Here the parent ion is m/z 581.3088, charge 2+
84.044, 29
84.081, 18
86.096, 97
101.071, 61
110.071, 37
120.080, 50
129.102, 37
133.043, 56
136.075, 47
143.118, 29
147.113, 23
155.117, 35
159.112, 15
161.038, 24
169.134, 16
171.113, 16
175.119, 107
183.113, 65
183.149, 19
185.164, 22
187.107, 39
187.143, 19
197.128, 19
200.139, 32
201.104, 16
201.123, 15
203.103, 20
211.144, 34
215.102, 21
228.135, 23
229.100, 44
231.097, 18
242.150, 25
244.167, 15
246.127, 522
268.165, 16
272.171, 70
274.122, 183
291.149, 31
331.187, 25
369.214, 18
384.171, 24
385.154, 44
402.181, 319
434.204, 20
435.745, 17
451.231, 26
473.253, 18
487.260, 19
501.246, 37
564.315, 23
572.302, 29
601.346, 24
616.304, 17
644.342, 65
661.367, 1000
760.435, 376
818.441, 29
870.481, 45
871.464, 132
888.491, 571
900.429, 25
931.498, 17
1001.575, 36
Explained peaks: 175.119 y_1; 451.231 y_3; 564.315 y_4; 661.367 y_5; 331.187 y_5++; 760.435 y_6; 888.491 y_7; 1001.575 y_8; 274.122 b_2; 402.181 b_3; 501.246 b_4; 434.204 y_3-NH3; 644.342 y_5-NH3; 870.481 y_7-H2O; 871.464 y_7-NH3; 435.745 y_7-H2O++; 384.171 b_3-H2O; 385.154 b_3-NH3; 133.043 a_1; 246.127 a_2; 473.253 a_4; 572.302 parent-H2O++; 169.134 int. VP-CO; 183.149 int. PL-CO; 197.128 int. VP; 200.139 int. QV-CO; 211.144 int. PL; 228.135 int. QV; 242.150 int. LQ; 84.044 E-H2O immonium; 86.096 L/I immonium; 101.071 Q immonium; 120.080 F immonium
Possible identities:
#1 C(cam)LQVPLFER [near certain, 99%]
Mods: carbamidomethylation on C1
Molecular formula: C52H84N14O14S
Error: +1.6 ppm
Share of listed intensity explained: 83%
Backbone bonds with an ion: 7 of 8
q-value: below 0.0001
Neutral mass: 1160.603 Da

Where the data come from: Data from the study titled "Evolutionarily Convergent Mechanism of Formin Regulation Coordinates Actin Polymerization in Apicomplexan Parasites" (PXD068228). Species sampled: Toxoplasma gondii ME49. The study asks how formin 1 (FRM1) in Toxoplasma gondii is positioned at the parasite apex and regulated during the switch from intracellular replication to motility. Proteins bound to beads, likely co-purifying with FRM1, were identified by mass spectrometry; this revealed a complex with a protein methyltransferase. Conditions of this sample: strain: ME49; extract: in-gel tryptic digest. Proteolytic enzyme: trypsin. Instrument used: Orbitrap Eclipse.